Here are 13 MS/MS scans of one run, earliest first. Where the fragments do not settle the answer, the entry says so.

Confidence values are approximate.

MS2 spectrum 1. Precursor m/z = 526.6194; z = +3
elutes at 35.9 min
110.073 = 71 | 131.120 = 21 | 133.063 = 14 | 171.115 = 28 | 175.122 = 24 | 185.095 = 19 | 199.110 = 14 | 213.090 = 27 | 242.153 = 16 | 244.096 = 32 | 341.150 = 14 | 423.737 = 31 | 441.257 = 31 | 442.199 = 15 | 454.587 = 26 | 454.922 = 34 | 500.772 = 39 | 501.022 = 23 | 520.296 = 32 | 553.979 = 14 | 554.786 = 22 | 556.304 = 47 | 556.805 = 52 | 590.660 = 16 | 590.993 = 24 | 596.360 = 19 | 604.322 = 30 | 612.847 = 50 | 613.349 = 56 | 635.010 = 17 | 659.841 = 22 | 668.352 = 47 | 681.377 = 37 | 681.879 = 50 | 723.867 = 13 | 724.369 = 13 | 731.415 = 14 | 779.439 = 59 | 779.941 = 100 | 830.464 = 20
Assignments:
- 175.122: y1
- 242.153: b2
- 423.737: y8++
- 554.786: y10++
- 604.322: y11++
- 659.841: y12-NH3++
- 668.352: y12++
- 723.867: y13-NH3++
- 724.369: y13-NH3++ 13C
Peptide call: LQQVFDAASATNRR picked at isotope +1 90%
Mods: none

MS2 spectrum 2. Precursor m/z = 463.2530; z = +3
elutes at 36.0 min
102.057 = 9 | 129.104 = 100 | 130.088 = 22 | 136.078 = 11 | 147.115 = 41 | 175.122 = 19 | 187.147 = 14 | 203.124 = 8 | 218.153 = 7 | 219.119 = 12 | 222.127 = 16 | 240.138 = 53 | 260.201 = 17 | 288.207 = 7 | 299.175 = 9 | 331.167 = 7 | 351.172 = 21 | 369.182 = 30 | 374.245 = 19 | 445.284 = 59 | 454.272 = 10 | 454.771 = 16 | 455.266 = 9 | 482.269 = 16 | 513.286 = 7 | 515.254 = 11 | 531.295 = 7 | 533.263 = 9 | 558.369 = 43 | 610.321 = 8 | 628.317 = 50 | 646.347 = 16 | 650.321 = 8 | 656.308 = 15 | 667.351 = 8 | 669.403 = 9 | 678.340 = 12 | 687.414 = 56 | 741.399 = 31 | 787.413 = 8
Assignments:
- 102.057: E immonium
- 129.104: y1-H2O
- 130.088: y1-NH3
- 147.115: y1
- 515.254: b5-H2O
- 533.263: b5
- 628.317: y5
- 646.347: b6
- 741.399: y6
Peptide call: KDTSTILHETNK picked at isotope +1 90%
Mods: none

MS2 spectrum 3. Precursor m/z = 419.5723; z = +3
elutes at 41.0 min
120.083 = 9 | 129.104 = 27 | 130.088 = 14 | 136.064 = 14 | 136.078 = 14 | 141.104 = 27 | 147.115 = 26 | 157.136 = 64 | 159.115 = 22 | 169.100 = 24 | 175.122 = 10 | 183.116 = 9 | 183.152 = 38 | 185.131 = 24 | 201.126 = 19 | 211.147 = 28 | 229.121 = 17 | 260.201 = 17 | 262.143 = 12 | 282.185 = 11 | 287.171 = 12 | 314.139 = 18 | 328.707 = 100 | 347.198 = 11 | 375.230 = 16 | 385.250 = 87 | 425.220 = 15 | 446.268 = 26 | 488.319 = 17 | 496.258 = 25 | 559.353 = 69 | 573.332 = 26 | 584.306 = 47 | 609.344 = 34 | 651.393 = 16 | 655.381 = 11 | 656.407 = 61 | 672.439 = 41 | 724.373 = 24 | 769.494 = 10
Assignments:
- 129.104: y1-H2O
- 130.088: y1-NH3
- 147.115: y1
- 260.201: y2
- 287.171: y5++
- 375.230: y3
- 573.332: y5
- 584.306: b5
- 655.381: y6-NH3
Peptide call: C(+57.02)RIPGVPTDLK picked at isotope +1 90%
Mods: carbamidomethylation on C1

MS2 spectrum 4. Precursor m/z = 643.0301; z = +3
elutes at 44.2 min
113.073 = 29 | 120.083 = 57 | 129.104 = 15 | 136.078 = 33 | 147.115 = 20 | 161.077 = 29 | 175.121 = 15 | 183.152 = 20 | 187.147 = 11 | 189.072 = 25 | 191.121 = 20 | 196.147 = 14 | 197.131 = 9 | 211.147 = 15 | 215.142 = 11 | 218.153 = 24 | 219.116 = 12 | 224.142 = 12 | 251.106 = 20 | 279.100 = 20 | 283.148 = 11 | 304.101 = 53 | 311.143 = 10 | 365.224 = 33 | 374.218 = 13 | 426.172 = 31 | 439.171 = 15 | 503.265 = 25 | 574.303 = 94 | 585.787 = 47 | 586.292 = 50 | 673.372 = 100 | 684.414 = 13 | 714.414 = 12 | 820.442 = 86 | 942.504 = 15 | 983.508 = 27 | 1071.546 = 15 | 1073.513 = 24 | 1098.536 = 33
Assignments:
- 147.115: y1
- 684.414: b6
- 820.442: y16-H2O++
Peptide call: RLAETLVNPETGEIVASK 25%; else something unlisted 75%

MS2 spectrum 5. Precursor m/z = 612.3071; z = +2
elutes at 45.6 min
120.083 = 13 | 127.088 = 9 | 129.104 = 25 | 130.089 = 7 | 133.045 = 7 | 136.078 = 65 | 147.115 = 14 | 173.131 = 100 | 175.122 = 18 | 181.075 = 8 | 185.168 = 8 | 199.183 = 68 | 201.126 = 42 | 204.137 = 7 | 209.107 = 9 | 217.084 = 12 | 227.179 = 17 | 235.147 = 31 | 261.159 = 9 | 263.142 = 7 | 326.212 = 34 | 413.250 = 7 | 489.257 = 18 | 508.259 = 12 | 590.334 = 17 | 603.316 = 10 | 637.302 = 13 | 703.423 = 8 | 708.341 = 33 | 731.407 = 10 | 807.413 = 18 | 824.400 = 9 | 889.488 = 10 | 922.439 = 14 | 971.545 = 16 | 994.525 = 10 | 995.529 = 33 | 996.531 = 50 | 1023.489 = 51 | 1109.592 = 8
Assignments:
- 120.083: F immonium
- 173.131: a2
- 175.122: y1
- 201.126: b2
- 508.259: y4
- 637.302: y5
- 708.341: y6
- 807.413: y7
- 922.439: y8
- 1023.489: y9
Peptide call: TVTDVAEAFDR 99%
Mods: none | Termini: one end was not made by the enzyme

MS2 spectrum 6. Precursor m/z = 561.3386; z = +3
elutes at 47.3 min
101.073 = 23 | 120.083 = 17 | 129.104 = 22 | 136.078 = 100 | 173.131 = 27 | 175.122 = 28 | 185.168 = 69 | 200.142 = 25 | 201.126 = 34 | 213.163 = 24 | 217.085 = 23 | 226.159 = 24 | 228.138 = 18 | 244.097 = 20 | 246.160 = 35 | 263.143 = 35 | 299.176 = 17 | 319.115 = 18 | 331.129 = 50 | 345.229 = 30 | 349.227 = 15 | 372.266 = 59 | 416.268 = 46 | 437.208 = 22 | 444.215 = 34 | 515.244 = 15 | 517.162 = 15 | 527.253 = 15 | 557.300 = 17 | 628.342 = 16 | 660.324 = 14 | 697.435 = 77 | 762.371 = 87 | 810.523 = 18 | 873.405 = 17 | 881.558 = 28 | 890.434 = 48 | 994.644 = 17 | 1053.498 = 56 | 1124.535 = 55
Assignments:
- 129.104: y1-H2O
- 185.168: a2
- 213.163: b2
- 372.266: y3
- 697.435: y6
- 810.523: y7
- 881.558: y8
- 994.644: y9
Peptide call: VLN(+0.98)STTALALPEVPKK 75%; else VLNSTTALALPEVPKK picked at isotope +1 5%; else something unlisted 20%
Deamidation and a 13C precursor both add about 1 Da.

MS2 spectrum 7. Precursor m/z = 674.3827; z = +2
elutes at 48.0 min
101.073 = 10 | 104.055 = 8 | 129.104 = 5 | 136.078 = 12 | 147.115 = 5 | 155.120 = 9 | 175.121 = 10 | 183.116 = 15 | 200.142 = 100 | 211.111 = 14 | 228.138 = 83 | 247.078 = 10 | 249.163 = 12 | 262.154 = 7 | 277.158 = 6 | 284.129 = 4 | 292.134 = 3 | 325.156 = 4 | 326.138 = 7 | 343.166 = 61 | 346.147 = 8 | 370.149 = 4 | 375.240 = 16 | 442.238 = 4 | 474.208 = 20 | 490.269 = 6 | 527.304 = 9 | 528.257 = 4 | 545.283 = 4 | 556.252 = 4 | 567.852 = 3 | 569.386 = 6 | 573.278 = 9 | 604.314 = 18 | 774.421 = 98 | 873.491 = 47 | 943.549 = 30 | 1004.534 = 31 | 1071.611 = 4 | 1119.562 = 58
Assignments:
- 101.073: Q immonium
- 136.078: Y immonium
- 175.121: y1
- 249.163: a2
- 277.158: b2
- 569.386: y5
- 943.549: y8
- 1071.611: y9
Peptide call: LYQPYNPAILR 65%; else something unlisted 35%

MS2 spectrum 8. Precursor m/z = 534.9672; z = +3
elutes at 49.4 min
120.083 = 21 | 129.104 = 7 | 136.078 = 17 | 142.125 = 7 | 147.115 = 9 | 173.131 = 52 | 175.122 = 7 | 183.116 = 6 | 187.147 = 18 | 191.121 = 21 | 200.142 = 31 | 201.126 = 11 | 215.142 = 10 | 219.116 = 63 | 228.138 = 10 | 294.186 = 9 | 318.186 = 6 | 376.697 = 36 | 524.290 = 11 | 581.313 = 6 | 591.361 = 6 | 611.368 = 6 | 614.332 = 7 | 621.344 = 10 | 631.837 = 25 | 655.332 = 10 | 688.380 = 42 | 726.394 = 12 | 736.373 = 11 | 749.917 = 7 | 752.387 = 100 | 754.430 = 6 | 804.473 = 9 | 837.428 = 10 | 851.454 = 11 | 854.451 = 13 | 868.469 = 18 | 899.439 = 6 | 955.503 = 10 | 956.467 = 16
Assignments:
- 136.078: Y immonium
- 175.122: y1
- 200.142: a2
- 228.138: b2
- 581.313: y9++
- 614.332: y5
- 631.837: y10++
- 688.380: y11++
Peptide call: NLLTYLRN(+0.98)NEVPR 75%; else NLLTYLRNN(+0.98)EVPR 5%; else something unlisted 20%
Positional isomers that this scan does not fully resolve.

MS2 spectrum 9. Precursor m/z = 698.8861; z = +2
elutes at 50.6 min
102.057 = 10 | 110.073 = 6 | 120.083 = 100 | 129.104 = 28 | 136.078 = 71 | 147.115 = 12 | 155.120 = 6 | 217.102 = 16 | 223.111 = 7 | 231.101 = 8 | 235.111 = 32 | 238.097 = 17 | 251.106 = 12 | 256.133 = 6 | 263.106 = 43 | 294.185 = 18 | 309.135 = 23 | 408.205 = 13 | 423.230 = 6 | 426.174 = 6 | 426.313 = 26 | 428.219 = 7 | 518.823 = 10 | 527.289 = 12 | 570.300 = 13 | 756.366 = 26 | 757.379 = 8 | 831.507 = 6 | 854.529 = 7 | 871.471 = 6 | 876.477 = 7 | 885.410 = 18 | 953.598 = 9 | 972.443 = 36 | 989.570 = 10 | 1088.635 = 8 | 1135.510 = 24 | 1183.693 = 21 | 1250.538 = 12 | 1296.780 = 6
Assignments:
- 102.057: E immonium
- 110.073: H immonium
- 129.104: y1-H2O
- 147.115: y1
- 238.097: b2
- 309.135: b3
- 408.205: b4
- 876.477: y8
- 989.570: y9
- 1088.635: y10
Peptide call: (+43.01)-GHAVITELTGEVK 35%; else something unlisted 65%

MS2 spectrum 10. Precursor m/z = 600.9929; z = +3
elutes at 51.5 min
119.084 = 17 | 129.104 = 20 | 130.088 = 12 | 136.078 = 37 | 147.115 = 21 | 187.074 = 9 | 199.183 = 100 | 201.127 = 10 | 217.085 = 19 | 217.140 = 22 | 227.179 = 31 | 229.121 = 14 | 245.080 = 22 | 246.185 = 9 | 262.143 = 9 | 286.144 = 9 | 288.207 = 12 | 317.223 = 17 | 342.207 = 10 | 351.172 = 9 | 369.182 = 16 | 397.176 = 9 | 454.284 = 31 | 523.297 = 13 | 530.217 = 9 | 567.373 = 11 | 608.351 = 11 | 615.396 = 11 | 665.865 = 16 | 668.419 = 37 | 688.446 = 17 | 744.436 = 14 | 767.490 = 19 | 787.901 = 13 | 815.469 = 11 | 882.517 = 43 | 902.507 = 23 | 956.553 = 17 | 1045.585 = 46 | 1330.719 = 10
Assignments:
- 129.104: y1-H2O
- 130.088: y1-NH3
- 136.078: Y immonium
- 147.115: y1
- 199.183: a2
- 201.127: internal-VT
- 217.085: internal-DE-CO
- 227.179: b2
- 229.121: internal-LD
- 245.080: internal-DE
- 246.185: y2
- 286.144: internal-N(+0.98)GL
- 317.223: y3
- 342.207: b3
- 454.284: y4
- 523.297: y9++
- 567.373: y5
- 608.351: y11++
- 665.865: y12++
- 668.419: y6
- 767.490: y7
- 787.901: y14++
- 882.517: y8
- 1045.585: y9
- 1330.719: y12
Peptide call: ILDEN(+0.98)GLYDVTIHAVK 99%
Mods: deamidation on N5

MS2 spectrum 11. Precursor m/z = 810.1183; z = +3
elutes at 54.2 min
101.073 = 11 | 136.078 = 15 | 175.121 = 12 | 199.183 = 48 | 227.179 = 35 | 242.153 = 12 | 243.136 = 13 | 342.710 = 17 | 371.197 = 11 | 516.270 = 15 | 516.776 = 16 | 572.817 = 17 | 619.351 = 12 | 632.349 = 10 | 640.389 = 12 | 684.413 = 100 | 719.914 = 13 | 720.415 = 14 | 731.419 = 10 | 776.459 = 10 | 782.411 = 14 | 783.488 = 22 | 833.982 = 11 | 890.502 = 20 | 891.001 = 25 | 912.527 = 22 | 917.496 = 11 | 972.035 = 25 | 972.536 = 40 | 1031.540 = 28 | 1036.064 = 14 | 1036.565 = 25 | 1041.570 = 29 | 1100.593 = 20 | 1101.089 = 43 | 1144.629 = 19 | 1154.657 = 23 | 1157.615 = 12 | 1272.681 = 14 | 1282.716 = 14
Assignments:
- 101.073: Q immonium
- 136.078: Y immonium
- 175.121: y1
- 199.183: a2
- 227.179: b2
- 371.197: internal-LEQ
- 719.914: y12++
- 720.415: y12++ 13C
- 776.459: y13++
- 890.502: y15++
- 891.001: y15++ 13C
- 972.035: y16++
- 972.536: y16++ 13C
- 1036.064: y17++
- 1036.565: y17++ 13C
- 1100.593: y18++
- 1101.089: y18++ 13C
Peptide call: LLEQYNNIQLEEVPAEVIRR picked at isotope +2 55%; else LLEQYNN(+0.98)IQLEEVPAEVIRR picked at isotope +1 25%; else something unlisted 20%
Deamidation and a 13C precursor both add about 1 Da.

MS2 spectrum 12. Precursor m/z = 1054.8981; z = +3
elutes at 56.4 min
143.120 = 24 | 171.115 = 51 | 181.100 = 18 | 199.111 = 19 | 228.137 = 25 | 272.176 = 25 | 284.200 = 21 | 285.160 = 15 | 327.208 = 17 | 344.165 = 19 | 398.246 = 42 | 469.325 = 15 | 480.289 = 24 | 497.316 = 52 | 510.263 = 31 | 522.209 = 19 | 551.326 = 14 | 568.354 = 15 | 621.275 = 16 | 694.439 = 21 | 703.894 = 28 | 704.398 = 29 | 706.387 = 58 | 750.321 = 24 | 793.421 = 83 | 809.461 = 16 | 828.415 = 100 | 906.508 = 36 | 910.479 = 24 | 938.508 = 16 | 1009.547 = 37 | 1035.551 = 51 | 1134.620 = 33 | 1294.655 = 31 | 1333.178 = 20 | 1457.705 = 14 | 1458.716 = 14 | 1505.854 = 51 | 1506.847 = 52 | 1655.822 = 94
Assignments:
- 143.120: a2
- 171.115: b2
- 181.100: internal-PT-H2O
- 199.111: internal-PT
- 228.137: internal-LN
- 284.200: b3
- 285.160: internal-NVA
- 327.208: internal-VLN
- 398.246: b4
- 480.289: b5-NH3
- 497.316: b5
- 510.263: y4
- 522.209: internal-PTYC(+57.02)
- 551.326: b6-NH3
- 568.354: b6
- 621.275: internal-PTYC(+57.02)V
- 703.894: b14++
- 704.398: b14++ 13C
- 706.387: y6
- 750.321: internal-PTYC(+57.02)VE
- 793.421: y7
- 828.415: y14++
- 906.508: y8
- 1035.551: y9
- 1134.620: y10
- 1294.655: y11
- 1505.854: b15
- 1506.847: b15 13C
- 1655.822: y14
Peptide call: AVLNVAEDKPLAQGVPTYC(+57.02)VEISPVSFEK picked at isotope +2 98%
Mods: carbamidomethylation on C19

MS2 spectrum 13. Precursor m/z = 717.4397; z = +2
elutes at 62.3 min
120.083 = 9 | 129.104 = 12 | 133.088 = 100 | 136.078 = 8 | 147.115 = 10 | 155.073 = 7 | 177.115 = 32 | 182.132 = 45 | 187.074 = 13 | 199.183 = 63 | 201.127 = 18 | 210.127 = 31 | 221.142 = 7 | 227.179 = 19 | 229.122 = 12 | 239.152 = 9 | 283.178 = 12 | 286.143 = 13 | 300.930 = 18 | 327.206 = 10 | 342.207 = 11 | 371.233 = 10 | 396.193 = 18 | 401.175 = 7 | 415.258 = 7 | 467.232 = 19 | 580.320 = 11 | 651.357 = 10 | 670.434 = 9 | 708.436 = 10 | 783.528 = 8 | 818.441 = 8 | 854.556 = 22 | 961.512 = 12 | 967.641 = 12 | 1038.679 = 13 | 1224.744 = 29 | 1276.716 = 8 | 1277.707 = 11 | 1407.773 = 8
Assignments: none made
Peptide call: no confident match

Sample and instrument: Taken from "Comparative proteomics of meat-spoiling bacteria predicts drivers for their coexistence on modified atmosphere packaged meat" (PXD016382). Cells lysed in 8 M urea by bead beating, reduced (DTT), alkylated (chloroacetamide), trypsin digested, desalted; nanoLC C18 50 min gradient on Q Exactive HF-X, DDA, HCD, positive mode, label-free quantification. Sample details: material: bacterial cells; medium: meat simulation medium; time: exponential growth phase. The peptides come from proteins digested with trypsin. Instrument: Q Exactive HF-X (fragmentation by HCD).